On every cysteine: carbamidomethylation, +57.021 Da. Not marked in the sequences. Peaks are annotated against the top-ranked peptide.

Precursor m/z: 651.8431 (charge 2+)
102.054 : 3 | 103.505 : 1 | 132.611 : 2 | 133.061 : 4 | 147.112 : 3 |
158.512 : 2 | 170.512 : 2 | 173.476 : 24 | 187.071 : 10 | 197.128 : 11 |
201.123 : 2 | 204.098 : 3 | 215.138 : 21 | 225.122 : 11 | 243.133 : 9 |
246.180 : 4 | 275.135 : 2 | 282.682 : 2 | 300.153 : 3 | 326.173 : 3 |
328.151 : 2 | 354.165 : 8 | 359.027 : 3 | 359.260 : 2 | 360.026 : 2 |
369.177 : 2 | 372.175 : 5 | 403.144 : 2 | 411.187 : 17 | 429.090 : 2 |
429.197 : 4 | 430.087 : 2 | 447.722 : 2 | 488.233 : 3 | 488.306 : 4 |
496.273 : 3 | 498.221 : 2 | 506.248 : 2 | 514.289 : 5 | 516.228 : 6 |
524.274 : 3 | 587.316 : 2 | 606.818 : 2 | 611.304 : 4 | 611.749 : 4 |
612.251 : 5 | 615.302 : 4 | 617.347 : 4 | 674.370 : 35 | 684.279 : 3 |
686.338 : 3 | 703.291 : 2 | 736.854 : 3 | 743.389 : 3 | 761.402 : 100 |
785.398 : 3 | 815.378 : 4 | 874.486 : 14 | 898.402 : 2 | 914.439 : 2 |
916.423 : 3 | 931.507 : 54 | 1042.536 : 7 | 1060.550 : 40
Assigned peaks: 102.054 = a1 | 147.112 = y1 | 187.071 = internal EG | 201.123 = internal LS | 215.138 = a2 | 225.122 = b2-H2O | 243.133 = b2 | 246.180 = y2 | 300.153 = internal LEG | 354.165 = b3-H2O | 372.175 = b3 | 403.144 = internal SGEE | 411.187 = b4-H2O | 429.197 = b4 | 488.306 = y4 | 524.274 = b5-H2O | 587.316 = y11(2+) | 611.304 = b6-H2O | 617.347 = y5 | 674.370 = y6 | 686.338 = b7 | 743.389 = y7-H2O | 761.402 = y7 | 815.378 = b8 | 874.486 = y8 | 931.507 = y9 | 1042.536 = y10-H2O | 1060.550 = y10
Leading candidate: ELEGLSGEEIVK [very high, 99%]
Mods: none
Elemental formula: C56H95N13O22
Calculated monoisotopic mass: 1301.6715 Da
Mass error: +0.1 ppm
Share of listed intensity explained: 75%
Bonds covered: 10 of 11
Taxon: Schizosaccharomyces japonicus

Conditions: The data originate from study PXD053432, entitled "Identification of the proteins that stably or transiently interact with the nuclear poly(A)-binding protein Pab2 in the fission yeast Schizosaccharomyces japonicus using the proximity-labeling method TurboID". The sample was sourced from Schizosaccharomyces japonicus. Experimental condition: material: vegetative cells; genotype: parental strain (untagged); treatment: no bait (parental control); extract: streptavidin enrichment of biotinylated proteins. Proteins were proteolysed with trypsin. How were the spectra acquired? On Orbitrap Fusion, using HCD.